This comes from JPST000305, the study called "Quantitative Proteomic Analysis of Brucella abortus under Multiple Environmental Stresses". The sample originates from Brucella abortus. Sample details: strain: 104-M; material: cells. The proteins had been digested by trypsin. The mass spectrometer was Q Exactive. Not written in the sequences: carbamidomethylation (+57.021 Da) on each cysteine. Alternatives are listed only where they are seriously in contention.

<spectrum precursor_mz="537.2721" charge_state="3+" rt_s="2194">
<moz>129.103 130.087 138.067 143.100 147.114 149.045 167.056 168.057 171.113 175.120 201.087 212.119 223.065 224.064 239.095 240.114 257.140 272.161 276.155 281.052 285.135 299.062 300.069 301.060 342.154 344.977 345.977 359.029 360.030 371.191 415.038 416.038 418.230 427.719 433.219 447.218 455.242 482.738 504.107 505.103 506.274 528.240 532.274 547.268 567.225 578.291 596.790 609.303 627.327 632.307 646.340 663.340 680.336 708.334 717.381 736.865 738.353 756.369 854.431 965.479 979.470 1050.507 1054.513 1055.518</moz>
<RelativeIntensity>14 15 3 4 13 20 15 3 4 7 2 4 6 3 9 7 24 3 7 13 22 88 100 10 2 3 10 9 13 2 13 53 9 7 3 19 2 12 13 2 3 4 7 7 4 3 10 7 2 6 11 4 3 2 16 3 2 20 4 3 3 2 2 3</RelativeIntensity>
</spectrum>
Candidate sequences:
* HFGITAEHAVEAAEK (confident, 99%)
PTMs: none
Chemical formula: C71H108N20O23
Bonds covered: 14 of 14
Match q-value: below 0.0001
From protein: Transketolase (tkt, Q57BF3)
Residues: 644-658
Taxon: Brucella abortus
Measured neutral mass: 1608.794 Da
Explained peaks: 129.103 -> y1-H2O | 130.087 -> y1-NH3 | 147.114 -> y1 | 257.140 -> a2 | 272.161 -> int(GIT) | 276.155 -> y2 | 285.135 -> b2 | 342.154 -> b3 | 371.191 -> int(AVEA) | 418.230 -> y4 | 427.719 -> y8²⁺ | 447.218 -> b8²⁺ | 455.242 -> b4 | 482.738 -> b9²⁺ | 532.274 -> b10²⁺ | 547.268 -> y5 | 578.291 -> y11²⁺ | 596.790 -> b11²⁺ | 609.303 -> b6-H2O | 627.327 -> b6 | 632.307 -> b12²⁺ | 646.340 -> y6 | 663.340 -> y13²⁺ | 717.381 -> y7 | 736.865 -> y14²⁺ | 738.353 -> b7-H2O | 756.369 -> b7 | 854.431 -> y8 | 965.479 -> y9-H2O | 1054.513 -> y10